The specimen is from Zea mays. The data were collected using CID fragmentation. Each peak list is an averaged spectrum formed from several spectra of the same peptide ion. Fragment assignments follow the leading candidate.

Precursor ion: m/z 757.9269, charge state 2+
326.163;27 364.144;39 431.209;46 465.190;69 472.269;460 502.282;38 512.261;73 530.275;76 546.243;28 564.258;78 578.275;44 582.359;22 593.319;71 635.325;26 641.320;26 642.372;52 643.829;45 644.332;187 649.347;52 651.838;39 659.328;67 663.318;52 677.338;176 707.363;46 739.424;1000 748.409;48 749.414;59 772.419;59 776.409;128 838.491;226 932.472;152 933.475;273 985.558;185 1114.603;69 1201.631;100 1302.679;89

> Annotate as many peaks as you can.
326.16 -> internal-PID, 364.14 -> internal-SEF, 431.21 -> internal-LTSE, 465.19 -> internal-TSEF, 472.27 -> y4, 502.28 -> a5, 512.26 -> b5-H2O, 530.28 -> b5, 593.32 -> internal-PGIPID, 642.37 -> y6, 649.35 -> a6, 651.84 -> y12²⁺, 659.33 -> b6-H2O, 677.34 -> b6, 739.42 -> y7, 748.41 -> a7, 776.41 -> b7, 838.49 -> y8, 985.56 -> y9, 1114.60 -> y10, 1201.63 -> y11, 1302.68 -> y12

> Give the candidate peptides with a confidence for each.
1. VLTSEFVPGIPIDK (near certain, 99%)

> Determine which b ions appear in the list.
b5, b6 and b7.

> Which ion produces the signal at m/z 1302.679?
The ion at m/z 1302.679 is y12, corresponding to the last 12 residues (TSEFVPGIPIDK), charge 1+.